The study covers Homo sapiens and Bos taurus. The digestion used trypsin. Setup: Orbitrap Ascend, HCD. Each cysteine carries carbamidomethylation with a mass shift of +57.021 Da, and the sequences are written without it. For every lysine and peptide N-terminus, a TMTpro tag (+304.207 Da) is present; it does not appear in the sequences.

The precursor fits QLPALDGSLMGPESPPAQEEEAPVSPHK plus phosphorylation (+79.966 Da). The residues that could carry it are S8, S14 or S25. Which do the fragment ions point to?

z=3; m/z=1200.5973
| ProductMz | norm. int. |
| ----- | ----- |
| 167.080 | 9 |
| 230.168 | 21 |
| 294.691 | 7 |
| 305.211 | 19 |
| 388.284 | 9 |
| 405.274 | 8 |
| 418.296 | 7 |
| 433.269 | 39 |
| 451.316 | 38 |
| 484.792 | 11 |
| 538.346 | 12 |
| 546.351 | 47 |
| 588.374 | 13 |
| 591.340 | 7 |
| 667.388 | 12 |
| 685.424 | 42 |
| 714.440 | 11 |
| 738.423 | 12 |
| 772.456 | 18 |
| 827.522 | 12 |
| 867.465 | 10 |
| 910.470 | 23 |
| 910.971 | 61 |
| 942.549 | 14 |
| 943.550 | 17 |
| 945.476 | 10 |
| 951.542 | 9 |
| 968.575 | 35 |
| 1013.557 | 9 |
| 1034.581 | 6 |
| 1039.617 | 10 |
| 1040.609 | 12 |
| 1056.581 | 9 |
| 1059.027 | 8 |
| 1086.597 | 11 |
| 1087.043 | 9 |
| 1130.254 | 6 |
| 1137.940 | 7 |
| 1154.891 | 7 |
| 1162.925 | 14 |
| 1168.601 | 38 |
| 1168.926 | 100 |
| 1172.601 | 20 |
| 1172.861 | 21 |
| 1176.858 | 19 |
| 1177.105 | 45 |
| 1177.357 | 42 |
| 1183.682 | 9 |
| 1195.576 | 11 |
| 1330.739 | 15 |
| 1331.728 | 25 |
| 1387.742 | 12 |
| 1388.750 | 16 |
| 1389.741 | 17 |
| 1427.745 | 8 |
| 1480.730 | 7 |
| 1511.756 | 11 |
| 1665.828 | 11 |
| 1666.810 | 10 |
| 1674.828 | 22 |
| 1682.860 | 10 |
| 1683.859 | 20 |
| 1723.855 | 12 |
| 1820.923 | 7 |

Supporting ion data: b8 at 1086.597 and b11 at 1387.742. Fit: S14, not S8. Evidence: y4 at 772.456, y14^2 at 910.470 and y6 at 968.575. Fits S14. Does not fit S25. The position is S14, as in QLPALDGSLMGPES[Phospho]PPAQEEEAPVSPHK.

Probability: 98%
Peak identities:
451.316  y1
588.374  y2
294.691  y2^2
685.424  y3
772.456  y4
968.575  y6
484.792  y6^2
1039.617  y7
910.470  y14^2
433.269  b1
546.351  b2
714.440  b4
827.522  b5
942.549  b6
1086.597  b8
1387.742  b11
951.542  y6-NH3
1682.860  b14-H3PO4
405.274  a1
305.211  cleaved tag
1388.750  b11 M+1
1683.859  b14-H3PO4 M+1